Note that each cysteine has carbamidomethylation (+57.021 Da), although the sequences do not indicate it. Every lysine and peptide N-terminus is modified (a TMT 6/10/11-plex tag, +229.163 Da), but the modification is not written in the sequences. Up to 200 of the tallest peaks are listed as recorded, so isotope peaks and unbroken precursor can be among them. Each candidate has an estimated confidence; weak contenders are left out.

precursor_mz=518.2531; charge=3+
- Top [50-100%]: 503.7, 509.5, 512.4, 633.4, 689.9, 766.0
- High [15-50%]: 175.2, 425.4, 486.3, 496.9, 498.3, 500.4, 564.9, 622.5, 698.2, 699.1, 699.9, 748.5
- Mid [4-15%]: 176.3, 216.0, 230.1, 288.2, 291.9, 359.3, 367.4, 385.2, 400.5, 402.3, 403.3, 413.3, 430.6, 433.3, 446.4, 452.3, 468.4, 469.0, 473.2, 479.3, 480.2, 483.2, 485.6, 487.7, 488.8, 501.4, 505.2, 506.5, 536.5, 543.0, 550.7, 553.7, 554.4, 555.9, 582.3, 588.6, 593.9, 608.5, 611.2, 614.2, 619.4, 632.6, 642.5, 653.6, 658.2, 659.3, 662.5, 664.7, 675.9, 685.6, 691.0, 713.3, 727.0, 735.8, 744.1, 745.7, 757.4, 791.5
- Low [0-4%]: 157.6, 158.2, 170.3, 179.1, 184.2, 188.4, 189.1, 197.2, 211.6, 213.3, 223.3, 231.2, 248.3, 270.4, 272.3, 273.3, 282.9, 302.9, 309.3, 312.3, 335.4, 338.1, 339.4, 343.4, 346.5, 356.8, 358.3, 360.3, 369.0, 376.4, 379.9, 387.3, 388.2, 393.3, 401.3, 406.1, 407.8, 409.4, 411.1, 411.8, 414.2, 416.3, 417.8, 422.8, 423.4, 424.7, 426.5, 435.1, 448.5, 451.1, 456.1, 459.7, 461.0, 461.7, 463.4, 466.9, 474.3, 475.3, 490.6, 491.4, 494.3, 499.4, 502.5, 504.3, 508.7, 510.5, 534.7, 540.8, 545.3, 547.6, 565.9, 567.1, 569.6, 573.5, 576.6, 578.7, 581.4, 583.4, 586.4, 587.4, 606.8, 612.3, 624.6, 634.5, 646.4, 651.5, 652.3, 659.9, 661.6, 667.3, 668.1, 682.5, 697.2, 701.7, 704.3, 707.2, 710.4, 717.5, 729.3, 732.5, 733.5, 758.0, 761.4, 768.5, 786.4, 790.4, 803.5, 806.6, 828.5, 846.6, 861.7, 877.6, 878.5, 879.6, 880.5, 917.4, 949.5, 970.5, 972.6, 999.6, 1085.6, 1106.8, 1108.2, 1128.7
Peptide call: HTNYTMEHIR with a sodium ion in place of a proton (+21.982 Da); the site is not settled, uncertain, 60% / HTNYTMEHLR, carrying a sodium ion in place of a proton (+21.982 Da) at an undetermined site, outside chance, 25%
The sequence fits with Ile and with Leu.
Peaks accounted for (best match):
175.2  y1
288.2  y2
425.4  y3
426.5  y3 13C
468.4  b2
486.3  y7^2+
512.4  parent-H2O^3+
564.9  b7^2+
582.3  b3
633.4  b8^2+
689.9  b9^2+
707.2  y5

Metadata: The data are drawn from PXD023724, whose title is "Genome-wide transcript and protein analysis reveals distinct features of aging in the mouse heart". organism=Mus musculus. Recorded for this sample: strain: Diversity Outbred; material: heart; mixed in run: 10 mice of ages 6, 12 and 18 months, both sexes. Protease: trypsin. The measurements used Orbitrap Fusion as the mass spectrometer and CID for fragmentation. Fragments were measured at unit resolution, so match them within 0.5 m/z.